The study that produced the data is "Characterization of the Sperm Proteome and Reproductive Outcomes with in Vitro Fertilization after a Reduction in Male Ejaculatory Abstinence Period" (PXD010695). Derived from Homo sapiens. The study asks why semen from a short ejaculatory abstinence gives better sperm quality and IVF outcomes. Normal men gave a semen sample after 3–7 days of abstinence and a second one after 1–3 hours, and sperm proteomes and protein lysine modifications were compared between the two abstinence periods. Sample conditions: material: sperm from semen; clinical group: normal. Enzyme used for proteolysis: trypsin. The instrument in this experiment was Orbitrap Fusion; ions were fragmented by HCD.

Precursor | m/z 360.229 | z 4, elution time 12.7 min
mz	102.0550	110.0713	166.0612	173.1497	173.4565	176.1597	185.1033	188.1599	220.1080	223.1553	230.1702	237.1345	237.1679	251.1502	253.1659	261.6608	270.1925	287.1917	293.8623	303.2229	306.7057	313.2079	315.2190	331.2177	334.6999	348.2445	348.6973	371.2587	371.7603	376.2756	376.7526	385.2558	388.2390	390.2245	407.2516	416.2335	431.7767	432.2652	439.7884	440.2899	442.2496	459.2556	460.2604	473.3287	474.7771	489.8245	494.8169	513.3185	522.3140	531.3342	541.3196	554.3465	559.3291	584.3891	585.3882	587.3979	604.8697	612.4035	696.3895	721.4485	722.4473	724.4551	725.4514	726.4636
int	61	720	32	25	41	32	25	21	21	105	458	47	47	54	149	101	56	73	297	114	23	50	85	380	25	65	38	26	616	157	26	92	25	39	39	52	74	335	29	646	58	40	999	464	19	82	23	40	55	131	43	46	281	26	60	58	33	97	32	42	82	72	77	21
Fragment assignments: 376.28 y1; 473.33 y2; 237.17 y2²⁺; 315.22 y3²⁺; 371.76 y4²⁺; 440.29 y5²⁺; 293.86 y5³⁺; 489.82 y6²⁺; 554.35 y7²⁺; 331.22 b1; 460.26 b2; 559.33 b3; 696.39 b4; 348.70 b4²⁺; 612.40 y3-NH3; 306.71 y3-NH3²⁺; 431.78 y5-NH3²⁺; 442.25 b2-H2O; 541.32 b3-H2O; 474.78 b6-NH3²⁺; 303.22 a1; 432.27 a2; 531.33 a3; 223.16 HI-CO internal; 237.13 VH internal; 251.15 HI internal; 270.19 IR internal; 407.25 HIR internal; 102.06 imm. E; 110.07 imm. H; 230.17 whole tag
Best match: [+229.1629]-TEVHIRPK[+229.1629]
ID confidence: 0.99
Alternatives: nothing close
Modifications: a TMT 6/10/11-plex tag on the N-terminus and a TMT 6/10/11-plex tag on K8
Formula: C59[13C]8H114N16[15N]2O16
Monoisotopic mass: 1436.8869 Da
Explained intensity: 81%
Backbone bonds with an ion: 7 of 7
Protein match: Cytosol aminopeptidase (LAP3, P28838)
Location: 230-237
Neutral mass: 1436.887 Da